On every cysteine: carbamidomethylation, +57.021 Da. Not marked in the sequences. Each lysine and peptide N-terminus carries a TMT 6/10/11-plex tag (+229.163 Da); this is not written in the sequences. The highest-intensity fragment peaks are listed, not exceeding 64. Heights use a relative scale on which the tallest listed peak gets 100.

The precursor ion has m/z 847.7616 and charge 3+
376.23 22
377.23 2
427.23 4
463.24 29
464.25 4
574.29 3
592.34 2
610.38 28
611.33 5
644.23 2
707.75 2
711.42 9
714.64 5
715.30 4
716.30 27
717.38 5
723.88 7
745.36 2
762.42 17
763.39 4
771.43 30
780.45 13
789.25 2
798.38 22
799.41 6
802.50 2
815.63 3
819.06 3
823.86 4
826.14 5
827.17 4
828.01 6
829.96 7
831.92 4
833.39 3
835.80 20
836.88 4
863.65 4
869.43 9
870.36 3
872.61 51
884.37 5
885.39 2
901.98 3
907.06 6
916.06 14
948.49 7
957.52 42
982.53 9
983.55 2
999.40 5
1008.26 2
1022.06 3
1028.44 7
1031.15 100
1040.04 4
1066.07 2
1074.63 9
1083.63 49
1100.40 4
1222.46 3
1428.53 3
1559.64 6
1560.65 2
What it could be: {"GEDGQPADTGSDSILASTFSK": 0.99}
Theoretical neutral mass: 2540.2648 Da
Mass error: -0.7 ppm
From protein: tRNA (guanine-N(7)-)-methyltransferase non-catalytic subunit WDR4 (Wdr4, Q9EP82)
Location: 53-73
Precursor neutral mass: 2540.263 Da
Identified fragments:
y1+: 376.23
y1+ M+1: 377.23
y2+: 463.24
y2+ M+1: 464.25
y3+: 610.38
y3+ M+1: 611.33
y4+: 711.42
b5+: 716.30
b5+ M+1: 717.38
b13++: 723.88
b14-H2O++: 771.43
b14++ or y5-H2O+: 780.45
y5+: 798.38
y5+ M+1: 799.41
y6+: 869.43
y6+ M+1: 870.36
b16++: 872.61
b7+: 884.37
b7+ M+1: 885.39
b17++: 916.06
b18-H2O++: 957.52
y7+: 982.53
y7+ M+1: 983.55
b8+: 999.40
b19-H2O++: 1031.15
b19++: 1040.04
b20-H2O++: 1074.63
b20++: 1083.63
b9+: 1100.40
b13-H2O+: 1428.53
b14+: 1559.64
b14+ M+1: 1560.65

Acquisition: The sample analysed here came from Mus musculus. Digestion protease: trypsin. For these measurements the instrument was Orbitrap Fusion Lumos and fragmentation was done by CID. Fragment masses are of low resolution, good to about 0.5 m/z.